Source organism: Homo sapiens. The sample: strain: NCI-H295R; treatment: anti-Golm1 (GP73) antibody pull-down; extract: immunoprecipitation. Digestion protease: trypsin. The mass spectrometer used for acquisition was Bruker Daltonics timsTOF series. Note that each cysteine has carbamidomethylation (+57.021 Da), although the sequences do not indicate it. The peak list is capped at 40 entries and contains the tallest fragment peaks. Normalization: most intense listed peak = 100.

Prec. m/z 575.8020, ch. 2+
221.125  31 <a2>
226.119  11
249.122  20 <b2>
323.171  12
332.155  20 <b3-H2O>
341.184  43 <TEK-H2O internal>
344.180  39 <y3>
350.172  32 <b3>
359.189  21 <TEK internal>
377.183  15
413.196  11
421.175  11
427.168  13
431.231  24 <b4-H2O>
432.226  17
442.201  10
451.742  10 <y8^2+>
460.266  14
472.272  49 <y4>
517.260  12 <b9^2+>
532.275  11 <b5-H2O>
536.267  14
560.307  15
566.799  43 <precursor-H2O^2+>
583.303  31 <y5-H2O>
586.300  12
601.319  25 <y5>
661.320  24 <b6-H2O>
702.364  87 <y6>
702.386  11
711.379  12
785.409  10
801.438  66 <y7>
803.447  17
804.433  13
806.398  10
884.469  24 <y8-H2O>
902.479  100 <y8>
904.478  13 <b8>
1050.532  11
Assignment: TFTVTEKPEV
Confidence: near certain
Runners-up: none close
Modified residues: none | Elemental formula: C52H83N11O18 | Calculated monoisotopic mass: 1149.5918 Da | Share of listed intensity explained: 75% | Bond coverage: 8 of 9 | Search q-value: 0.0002 | Taxon: Streptococcus sp. | Stretches of unproven order: T1-F2